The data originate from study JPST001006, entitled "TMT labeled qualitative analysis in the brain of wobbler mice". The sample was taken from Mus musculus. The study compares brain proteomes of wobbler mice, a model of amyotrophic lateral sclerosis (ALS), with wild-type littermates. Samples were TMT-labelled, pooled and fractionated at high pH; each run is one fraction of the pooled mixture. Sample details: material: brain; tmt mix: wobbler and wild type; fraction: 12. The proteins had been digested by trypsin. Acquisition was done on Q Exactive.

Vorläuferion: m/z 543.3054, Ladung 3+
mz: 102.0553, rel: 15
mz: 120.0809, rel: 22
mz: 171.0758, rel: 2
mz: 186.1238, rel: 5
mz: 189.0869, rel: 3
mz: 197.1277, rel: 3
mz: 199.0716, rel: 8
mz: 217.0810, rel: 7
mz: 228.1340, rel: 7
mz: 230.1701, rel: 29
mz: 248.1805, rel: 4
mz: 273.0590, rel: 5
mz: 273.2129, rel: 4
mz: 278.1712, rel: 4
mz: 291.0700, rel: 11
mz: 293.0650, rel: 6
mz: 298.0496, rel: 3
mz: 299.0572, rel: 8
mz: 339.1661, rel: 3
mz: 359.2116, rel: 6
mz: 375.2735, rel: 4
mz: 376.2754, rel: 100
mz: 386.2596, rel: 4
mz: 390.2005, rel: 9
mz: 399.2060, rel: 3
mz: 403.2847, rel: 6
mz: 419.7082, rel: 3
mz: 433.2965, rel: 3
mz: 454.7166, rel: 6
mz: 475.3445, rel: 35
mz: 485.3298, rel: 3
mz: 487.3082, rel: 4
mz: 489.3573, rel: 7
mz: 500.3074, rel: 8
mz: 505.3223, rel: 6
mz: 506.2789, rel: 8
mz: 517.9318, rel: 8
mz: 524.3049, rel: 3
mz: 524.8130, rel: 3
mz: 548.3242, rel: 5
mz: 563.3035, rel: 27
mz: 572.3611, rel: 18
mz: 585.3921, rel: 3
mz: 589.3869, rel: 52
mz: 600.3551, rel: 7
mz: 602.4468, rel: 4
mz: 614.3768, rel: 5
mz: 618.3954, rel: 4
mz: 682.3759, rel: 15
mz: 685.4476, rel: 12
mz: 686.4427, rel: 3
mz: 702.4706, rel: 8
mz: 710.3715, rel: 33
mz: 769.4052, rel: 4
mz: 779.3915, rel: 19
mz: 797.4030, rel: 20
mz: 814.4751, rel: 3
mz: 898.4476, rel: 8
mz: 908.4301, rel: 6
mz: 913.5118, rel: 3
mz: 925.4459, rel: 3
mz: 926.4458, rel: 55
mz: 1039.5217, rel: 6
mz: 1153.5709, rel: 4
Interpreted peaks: imm E at 102.0553 | imm F at 120.0809 | int SE-CO at 189.0869 | int SE-H2O at 199.0716 | int SE at 217.0810 | int LN at 228.1340 | whole tag at 230.1701 | b1 at 359.2116 | y1 at 376.2754 | y2 at 475.3445 | b2 at 506.2789 | y7-H2O++ at 524.3049 | b3 at 563.3035 | y3-NH3 at 572.3611 | y3 at 589.3869 | a4 at 682.3759 | y4-NH3 at 685.4476 | y4 at 702.4706 | b4 at 710.3715 | a5 at 769.4052 | b5-H2O at 779.3915 | b5 at 797.4030 | a6 at 898.4476 | b6-H2O at 908.4301 | b6 at 926.4458 | b7 at 1039.5217 | b8 at 1153.5709
Suggested sequence: (tmt)-EFGFSELNVK(tmt) - very high
Calculated monoisotopic mass: 1626.9023 Da
Precursor error: -4.9 ppm
Bonds covered: 9 of 9
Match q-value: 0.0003
Protein: Cytoskeleton-associated protein 5 (Ckap5, A2AGT5)
Position in protein: 745-754
Organism: Mus musculus
Precursor neutral mass: 1626.894 Da